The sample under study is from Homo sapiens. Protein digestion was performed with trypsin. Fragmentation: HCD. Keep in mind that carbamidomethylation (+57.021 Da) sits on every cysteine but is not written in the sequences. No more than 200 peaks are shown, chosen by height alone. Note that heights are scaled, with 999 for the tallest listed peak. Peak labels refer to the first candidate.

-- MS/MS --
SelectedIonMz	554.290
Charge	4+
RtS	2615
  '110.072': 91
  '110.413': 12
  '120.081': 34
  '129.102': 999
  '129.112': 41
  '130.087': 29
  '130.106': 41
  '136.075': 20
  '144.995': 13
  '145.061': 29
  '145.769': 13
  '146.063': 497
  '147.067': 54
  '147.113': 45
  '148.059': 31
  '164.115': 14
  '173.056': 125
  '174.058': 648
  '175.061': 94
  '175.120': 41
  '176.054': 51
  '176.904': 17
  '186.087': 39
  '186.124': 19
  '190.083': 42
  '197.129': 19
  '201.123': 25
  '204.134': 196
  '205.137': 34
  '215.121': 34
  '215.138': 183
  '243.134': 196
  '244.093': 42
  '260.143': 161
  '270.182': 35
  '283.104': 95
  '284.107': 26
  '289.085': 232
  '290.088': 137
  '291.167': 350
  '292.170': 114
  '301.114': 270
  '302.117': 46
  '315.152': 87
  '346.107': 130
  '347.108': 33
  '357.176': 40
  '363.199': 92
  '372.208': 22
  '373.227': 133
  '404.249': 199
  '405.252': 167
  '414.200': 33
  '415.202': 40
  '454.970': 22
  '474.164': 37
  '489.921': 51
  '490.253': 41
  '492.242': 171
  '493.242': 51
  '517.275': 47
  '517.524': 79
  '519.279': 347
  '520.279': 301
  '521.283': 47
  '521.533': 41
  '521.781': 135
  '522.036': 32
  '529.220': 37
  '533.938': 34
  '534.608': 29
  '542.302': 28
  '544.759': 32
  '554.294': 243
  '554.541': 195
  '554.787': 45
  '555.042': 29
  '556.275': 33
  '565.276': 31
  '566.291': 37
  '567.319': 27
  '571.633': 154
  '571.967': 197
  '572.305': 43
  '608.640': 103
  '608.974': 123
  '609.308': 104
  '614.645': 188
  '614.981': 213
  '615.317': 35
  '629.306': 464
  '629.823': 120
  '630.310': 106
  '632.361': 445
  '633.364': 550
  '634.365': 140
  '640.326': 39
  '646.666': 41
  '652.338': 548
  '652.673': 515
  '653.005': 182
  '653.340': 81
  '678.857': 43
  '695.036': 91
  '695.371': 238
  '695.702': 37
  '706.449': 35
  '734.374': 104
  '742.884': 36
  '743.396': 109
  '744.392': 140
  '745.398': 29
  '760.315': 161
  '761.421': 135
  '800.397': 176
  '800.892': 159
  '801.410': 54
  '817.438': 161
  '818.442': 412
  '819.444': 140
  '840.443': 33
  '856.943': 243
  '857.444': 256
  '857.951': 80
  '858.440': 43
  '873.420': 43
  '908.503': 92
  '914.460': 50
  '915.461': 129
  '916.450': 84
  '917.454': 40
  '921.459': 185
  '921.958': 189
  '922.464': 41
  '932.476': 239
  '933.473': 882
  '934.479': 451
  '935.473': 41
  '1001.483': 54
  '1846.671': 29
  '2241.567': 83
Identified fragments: 652.338 is y16 3+, 652.673 is y16 3+ iso1, 629.306 is y5, 857.444 is y14 2+ iso1, 554.294 is parent 4+, 856.943 is y14 2+, 614.981 is y15 3+ iso1, 571.967 is y14 3+ iso1, 554.541 is parent 4+ iso1, 921.958 is y15 2+ iso1, 614.645 is y15 3+, 921.459 is y15 2+, 653.005 is y16 3+ iso2, 800.397 is y13 2+, 492.242 is y4, 260.143 is b2, 800.892 is y13 2+ iso1, 571.633 is y14 3+, 373.227 is b3, 630.310 is y5 iso1, 734.374 is y12-NH3 2+, 363.199 is y3, 695.036 is y17 3+, 110.072 is imm. H, 315.152 is y5 2+, 653.340 is y16 3+ iso3, 857.951 is y14 2+ iso2, 1001.483 is y8, 493.242 is y4 iso1, 554.787 is parent 4+ iso2, 873.420 is y7, 572.305 is y14 3+ iso2, 678.857 is y11 2+, 175.120 is y1, 922.464 is y15 2+ iso2, 521.533 is y17 4+, 357.176 is b6-NH3 2+, 742.884 is y12 2+, 615.317 is y15 3+ iso2, 533.938 is y13 3+, 556.275 is y9-H2O 2+, 565.276 is y9 2+, 555.042 is parent 4+ iso3
Peptide matches:
#1 MKIELDQVKQQLMHETSR, near certain, 99%
Modified residues: none
Explained intensity: 32%
Protein match: Coiled-coil domain-containing protein 90B, mitochondrial (CCDC90B, Q9GZT6)
Taxon: Homo sapiens
Residues whose order the peaks leave open: V8-K9, L12-M13, T16-S17